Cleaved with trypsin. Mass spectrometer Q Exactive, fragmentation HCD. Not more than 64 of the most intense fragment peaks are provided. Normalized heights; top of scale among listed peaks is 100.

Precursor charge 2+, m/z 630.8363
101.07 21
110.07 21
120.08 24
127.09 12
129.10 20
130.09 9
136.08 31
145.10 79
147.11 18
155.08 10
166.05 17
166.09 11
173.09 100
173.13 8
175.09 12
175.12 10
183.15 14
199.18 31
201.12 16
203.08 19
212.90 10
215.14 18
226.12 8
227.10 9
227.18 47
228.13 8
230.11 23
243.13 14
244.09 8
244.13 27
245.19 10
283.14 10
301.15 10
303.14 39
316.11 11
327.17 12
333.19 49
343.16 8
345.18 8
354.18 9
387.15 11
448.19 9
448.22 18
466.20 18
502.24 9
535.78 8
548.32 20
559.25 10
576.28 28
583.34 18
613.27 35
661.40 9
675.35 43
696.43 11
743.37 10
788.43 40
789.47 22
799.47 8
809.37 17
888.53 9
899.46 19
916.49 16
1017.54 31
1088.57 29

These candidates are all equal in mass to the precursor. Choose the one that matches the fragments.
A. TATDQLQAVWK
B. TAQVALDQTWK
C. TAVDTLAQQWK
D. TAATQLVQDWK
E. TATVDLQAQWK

The answer is D, TAATQLVQDWK. The b and y ions that match come to 4 for A, 5 for B, 4 for C, 12 for D and 4 for E.

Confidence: very strong, 99%
Peak annotations:
- 147.11: y1+
- 333.19: y2+
- 448.22: y3+
- 576.28: y4+
- 675.35: y5+
- 788.43: y6+
- 916.49: y7+
- 1017.54: y8+
- 1088.57: y9+
- 173.09: b2+
- 244.13: b3+
- 345.18: b4+
- 129.10: y1-H2O+
- 130.09: y1-NH3+
- 559.25: y4-NH3+
- 899.46: y7-NH3+
- 535.78: y9-H2O++
- 155.08: b2-H2O+
- 226.12: b3-H2O+
- 327.17: b4-H2O+
- 145.10: a2+
- 228.13: internal VQ
- 230.11: internal TQ
- 244.09: internal QD
- 283.14: internal ATQ-H2O
- 301.15: internal ATQ
- 343.16: internal VQD
- 101.07: imm(Q)